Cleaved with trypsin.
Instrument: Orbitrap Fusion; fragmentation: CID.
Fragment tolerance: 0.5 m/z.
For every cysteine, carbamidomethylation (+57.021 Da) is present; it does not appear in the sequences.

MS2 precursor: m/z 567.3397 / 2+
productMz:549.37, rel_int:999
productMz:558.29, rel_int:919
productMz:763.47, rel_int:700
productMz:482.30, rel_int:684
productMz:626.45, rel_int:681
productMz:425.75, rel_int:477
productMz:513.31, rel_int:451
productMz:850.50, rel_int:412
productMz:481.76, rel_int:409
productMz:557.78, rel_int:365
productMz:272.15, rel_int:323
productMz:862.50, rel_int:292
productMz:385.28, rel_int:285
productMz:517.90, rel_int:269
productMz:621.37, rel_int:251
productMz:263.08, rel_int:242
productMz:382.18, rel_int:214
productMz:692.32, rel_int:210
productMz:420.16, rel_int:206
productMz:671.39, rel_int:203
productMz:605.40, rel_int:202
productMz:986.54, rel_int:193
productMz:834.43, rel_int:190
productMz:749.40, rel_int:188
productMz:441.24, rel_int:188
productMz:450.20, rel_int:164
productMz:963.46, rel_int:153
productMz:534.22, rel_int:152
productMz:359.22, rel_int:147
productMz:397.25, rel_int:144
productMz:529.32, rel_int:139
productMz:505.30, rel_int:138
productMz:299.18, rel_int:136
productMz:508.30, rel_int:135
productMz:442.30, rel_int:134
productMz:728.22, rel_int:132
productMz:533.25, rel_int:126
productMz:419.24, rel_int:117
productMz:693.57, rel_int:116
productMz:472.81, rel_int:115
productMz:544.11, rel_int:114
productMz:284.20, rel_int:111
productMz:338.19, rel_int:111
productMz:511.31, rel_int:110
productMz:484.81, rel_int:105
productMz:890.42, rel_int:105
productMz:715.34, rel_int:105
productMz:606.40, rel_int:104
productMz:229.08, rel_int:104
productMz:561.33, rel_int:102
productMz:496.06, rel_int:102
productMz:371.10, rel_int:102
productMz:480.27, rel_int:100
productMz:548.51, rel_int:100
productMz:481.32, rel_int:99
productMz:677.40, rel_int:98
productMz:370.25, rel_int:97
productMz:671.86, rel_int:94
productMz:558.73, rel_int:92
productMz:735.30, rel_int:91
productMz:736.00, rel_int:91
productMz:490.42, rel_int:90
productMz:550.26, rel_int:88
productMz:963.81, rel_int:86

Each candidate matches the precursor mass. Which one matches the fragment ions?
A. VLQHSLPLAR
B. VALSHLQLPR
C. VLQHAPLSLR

VALSHLQLPR, option B.

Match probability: 0.99
Annotated peaks: y(2) = 272.15, y(3) = 385.28, y(4) = 513.31, y(5) = 626.45, y(6) = 763.47, y(7) = 850.50, y(7)++ = 425.75, y(8) = 963.46, y(8)++ = 482.30, y(9)++ = 517.90, b(3) = 284.20, b(4) = 371.10, b(5) = 508.30, b(6) = 621.37, b(7) = 749.40, b(8) = 862.50, a(5) or b(9)++ = 480.27, prec-H2O++ = 558.29